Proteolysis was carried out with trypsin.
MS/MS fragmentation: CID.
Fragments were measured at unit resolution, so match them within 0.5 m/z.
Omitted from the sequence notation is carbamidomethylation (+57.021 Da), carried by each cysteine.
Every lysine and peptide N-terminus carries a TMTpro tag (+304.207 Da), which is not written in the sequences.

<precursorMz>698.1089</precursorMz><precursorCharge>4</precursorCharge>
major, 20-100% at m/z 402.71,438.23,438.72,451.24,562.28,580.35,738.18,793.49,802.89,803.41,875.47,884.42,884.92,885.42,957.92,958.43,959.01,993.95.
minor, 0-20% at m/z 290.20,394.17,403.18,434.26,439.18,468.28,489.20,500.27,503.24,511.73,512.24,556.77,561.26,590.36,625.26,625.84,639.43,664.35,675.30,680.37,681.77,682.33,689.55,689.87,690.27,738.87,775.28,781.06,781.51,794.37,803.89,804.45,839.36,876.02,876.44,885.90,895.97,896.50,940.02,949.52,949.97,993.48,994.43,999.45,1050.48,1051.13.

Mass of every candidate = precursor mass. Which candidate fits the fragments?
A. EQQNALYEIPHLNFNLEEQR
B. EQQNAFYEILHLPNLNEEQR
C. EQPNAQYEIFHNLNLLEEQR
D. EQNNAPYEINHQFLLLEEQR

B, peptide EQQNAFYEILHLPNLNEEQR. Per candidate, the matched b and y ions number 11 for A, 23 for B, 5 for C and 8 for D.

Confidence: 99%
Fragment matches:
y4	561.26
y5	675.30
y8	999.45
y8^2	500.27
y9^2	556.77
y10^2	625.26
y11^2	681.77
y12^2	738.18
y13^2	802.89
y14^2	884.92
y15^2	958.43
y16^2	993.95
y17^2	1050.48
b1	434.26
b2	562.28
b3	690.27
b5	875.47
b5^2	438.23
b11^2	839.36
b12^2	895.97